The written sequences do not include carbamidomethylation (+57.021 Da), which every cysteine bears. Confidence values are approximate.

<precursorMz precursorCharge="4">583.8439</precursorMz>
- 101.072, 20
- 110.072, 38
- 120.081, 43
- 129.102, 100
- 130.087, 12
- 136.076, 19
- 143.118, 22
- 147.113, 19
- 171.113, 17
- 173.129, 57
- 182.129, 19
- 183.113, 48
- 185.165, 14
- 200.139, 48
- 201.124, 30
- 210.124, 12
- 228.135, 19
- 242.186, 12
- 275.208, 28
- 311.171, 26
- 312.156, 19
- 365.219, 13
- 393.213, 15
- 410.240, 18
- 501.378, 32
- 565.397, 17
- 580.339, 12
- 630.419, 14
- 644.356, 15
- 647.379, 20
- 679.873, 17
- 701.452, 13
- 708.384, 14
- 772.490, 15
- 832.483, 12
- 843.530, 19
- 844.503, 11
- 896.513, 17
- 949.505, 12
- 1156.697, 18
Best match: QVTVIGAGVTLHEALAAAELLKK (0.99)
Modifications: none | Theoretical neutral mass: 2331.3526 Da | Mass error: -2.6 ppm | Protein: Transketolase (TKT, P29401) | Residues: 502-524 | Order not fixed by the main ion series: Q1-V2, T3-I5, G6-A7, G8-L11, E13-L15
Fragment annotation:
| m/z | ion |
|---|---|
| 129.10 | y1-H2O |
| 173.13 | internal VT-CO |
| 183.11 | internal VT-H2O |
| 200.14 | a2 |
| 110.07 | imm H |
| 501.38 | y4 |
| 201.12 | internal VT |
| 275.21 | y2 |
| 311.17 | b3-H2O |
| 143.12 | internal IG-CO |
| 101.07 | a1 |
| 647.38 | y12²⁺ |
| 228.14 | b2 |
| 312.16 | b3-NH3 |
| 147.11 | y1 |
| 843.53 | y8 |
| 410.24 | b4-H2O |
| 1156.70 | y11 |
| 896.51 | y18²⁺ |
| 171.11 | internal IG |
| 679.87 | b14-H2O²⁺ |
| 772.49 | y7 |
| 644.36 | b13-H2O²⁺ |
| 630.42 | y5 |
| 701.45 | y6 |
| 210.12 | b2-H2O |
| 242.19 | internal LK |
| 130.09 | y1-NH3 |
| 832.48 | y16²⁺ |
| 580.34 | b6-H2O |

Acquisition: The sample was taken from Homo sapiens. Recorded for this sample: material: peripheral blood mononuclear cells; treatment: inflammatory stimulation; extract: cytoplasmic protein fraction; method: Q Exactive, shotgun LC-MS/MS. Fragmentation used: HCD.